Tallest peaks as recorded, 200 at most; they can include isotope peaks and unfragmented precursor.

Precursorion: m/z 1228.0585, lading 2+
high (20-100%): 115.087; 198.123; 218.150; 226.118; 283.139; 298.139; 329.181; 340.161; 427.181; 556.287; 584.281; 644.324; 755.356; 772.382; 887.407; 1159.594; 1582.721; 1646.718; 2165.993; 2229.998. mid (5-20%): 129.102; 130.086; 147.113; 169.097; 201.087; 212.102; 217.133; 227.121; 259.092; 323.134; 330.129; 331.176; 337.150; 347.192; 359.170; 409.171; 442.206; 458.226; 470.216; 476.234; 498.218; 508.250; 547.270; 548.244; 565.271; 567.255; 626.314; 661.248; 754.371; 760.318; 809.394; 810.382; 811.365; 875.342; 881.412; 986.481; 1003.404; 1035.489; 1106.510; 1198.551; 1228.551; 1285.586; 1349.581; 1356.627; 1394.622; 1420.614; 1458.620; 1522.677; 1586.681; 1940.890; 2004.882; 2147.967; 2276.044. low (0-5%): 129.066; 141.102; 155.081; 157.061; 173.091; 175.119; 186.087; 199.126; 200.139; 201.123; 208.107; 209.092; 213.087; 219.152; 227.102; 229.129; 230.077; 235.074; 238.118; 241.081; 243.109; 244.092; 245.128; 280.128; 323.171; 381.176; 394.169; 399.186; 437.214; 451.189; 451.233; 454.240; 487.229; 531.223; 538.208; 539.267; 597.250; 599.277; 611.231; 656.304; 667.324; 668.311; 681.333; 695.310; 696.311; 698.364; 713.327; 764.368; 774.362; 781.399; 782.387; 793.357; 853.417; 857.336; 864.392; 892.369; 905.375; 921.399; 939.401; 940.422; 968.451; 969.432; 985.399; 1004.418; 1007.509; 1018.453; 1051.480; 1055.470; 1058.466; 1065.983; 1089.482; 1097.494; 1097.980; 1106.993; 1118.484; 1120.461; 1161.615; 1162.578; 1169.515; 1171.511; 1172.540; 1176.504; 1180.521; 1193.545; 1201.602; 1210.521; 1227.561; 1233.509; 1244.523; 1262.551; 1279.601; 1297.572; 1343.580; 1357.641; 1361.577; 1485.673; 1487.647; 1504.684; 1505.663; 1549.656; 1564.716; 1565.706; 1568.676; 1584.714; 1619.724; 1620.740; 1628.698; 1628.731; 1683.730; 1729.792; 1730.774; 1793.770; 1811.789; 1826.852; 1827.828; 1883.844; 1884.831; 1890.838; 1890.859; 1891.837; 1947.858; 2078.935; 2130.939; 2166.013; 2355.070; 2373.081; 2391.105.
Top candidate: PQPQGGPFPEASM[Oxidation]EVDQPAEEAK
Match confidence: 99%
Mods: oxidation on M13; Molecular formula: C105H159N27O39S; Precursor error: +0.6 ppm; Explained intensity: 70%; Taxon: Spodoptera frugiperda; Measured neutral mass: 2454.102 Da
Annotated peaks:
- 147.113: y1
- 218.150: y2
- 347.192: y3
- 476.234: y4
- 547.270: y5
- 644.324: y6
- 772.382: y7
- 887.407: y8
- 986.481: y9
- 1262.551: y11
- 1349.581: y12
- 1420.614: y13
- 1549.656: y14
- 1646.718: y15
- 1793.770: y16
- 1890.838: y17
- 1947.858: y18
- 2004.882: y19
- 2229.998: y21
- 226.118: b2
- 323.171: b3
- 451.233: b4
- 508.250: b5
- 565.271: b6
- 809.394: b8
- 1035.489: b10
- 1193.545: b12
- 1683.730: b16
- 1811.789: b17
- 129.102: y1-H2O
- 130.086: y1-NH3
- 200.139: y2-H2O
- 201.123: y2-NH3
- 329.181: y3-H2O
- 458.226: y4-H2O
- 626.314: y6-H2O
- 754.371: y7-H2O
- 755.356: y7-NH3
- 1198.551: y11-CH4SO
- 1285.586: y12-CH4SO
- 1356.627: y13-CH4SO
- 1485.673: y14-CH4SO
- 1582.721: y15-CH4SO
- 1628.698: y15-H2O
- 1729.792: y16-CH4SO
- 1826.852: y17-CH4SO
- 1940.890: y19-CH4SO
- 1058.466: y20-NH3 2+
- 2165.993: y21-CH4SO
- 1106.993: y21-NH3 2+
- 208.107: b2-H2O
- 209.092: b2-NH3
- 548.244: b6-NH3
- 1018.453: b10-NH3
- 1619.724: b16-CH4SO
- 198.123: a2
- 781.399: a8
- 141.102: PA-CO internal
- 155.081: GP internal
- 169.097: PA internal
- 173.091: EA-CO internal
- 186.087: QG internal
- 201.087: EA internal
- 212.102: GGP internal
- 217.133: PF-CO internal
- 227.102: PE internal
- 235.074: SM[Oxidation] internal
- 241.081: EE-H2O internal
- 243.109: QGG internal
- 244.092: DQ internal
- 245.128: PF internal
- 259.092: EE internal
- 280.128: PEA-H2O internal
- 283.139: PQG internal
- 298.139: PEA internal
- 330.129: AEE internal
- 340.161: PQGG internal
- 359.170: GGPF internal
- 427.181: PAEE internal
- 437.214: PQGGP internal
- 498.218: PAEEA internal
- 584.281: PQGGPF internal
- 661.248: PEASM[Oxidation]E internal
- 199.126: a2 iso1
- 219.152: y2 iso1
- 227.121: b2 iso1
- 1357.641: y13-CH4SO iso1
- 1620.740: b16-CH4SO iso1
- 1891.837: y17 iso1

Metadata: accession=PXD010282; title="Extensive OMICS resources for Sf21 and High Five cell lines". Organisms in this study: Spodoptera frugiperda and Trichoplusia ni. Enzymatic digestion was performed using trypsin. Multiply charged fragments may be listed at their singly charged m/z, since the data were charge-deconvoluted.